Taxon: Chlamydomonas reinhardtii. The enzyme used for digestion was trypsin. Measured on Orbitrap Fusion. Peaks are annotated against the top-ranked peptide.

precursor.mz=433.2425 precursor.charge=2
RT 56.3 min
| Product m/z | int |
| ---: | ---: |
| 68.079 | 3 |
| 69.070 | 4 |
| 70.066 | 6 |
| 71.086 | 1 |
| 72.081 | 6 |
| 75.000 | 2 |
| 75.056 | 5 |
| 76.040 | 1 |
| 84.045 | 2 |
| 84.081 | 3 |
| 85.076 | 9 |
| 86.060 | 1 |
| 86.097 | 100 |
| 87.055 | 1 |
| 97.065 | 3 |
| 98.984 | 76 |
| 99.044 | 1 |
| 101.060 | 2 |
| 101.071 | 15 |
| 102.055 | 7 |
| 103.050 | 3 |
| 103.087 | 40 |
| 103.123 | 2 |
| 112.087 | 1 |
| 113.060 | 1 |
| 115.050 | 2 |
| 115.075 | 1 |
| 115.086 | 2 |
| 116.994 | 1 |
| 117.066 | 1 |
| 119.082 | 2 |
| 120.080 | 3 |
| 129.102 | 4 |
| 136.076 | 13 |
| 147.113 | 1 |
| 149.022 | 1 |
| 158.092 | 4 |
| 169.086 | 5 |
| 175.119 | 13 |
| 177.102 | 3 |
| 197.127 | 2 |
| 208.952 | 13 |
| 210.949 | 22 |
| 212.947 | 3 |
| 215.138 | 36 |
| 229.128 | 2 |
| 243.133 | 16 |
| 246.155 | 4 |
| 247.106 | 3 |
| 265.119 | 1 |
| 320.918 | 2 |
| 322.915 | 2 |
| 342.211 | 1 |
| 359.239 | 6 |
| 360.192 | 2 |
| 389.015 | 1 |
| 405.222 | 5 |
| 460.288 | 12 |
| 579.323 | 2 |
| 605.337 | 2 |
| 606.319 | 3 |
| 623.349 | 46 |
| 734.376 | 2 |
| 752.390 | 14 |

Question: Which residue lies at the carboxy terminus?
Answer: The residue is arginine (R).

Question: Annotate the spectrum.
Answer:
ion	m/z
y1+	175.119
y2+	246.155
y3+	359.239
y4+	460.288
y5+	623.349
y6+	752.390
b2+	243.133
y1-NH3+	158.092
y2-NH3+	229.128
y3-NH3+	342.211
y5-H2O+	605.337
y5-NH3+	606.319
y6-H2O+	734.376
a2+	215.138
internal-YT-H2O	247.106
internal-YT	265.119
immonium E-H2O	84.045
immonium L/I	86.097
immonium E	102.055
immonium R-NH3	112.087
immonium Y	136.076

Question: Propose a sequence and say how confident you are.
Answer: IEYTLAR
Certainty: 99%
Competing matches: -

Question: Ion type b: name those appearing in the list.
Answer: b2.

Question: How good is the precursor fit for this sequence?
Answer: Since the calculated m/z is 433.2425, the error works out to -0.1 ppm.

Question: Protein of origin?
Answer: isocitrate lyase (CHLRE_06g282800v5, A8J244), residues 32 to 38; number of other genes with the same peptide: 1.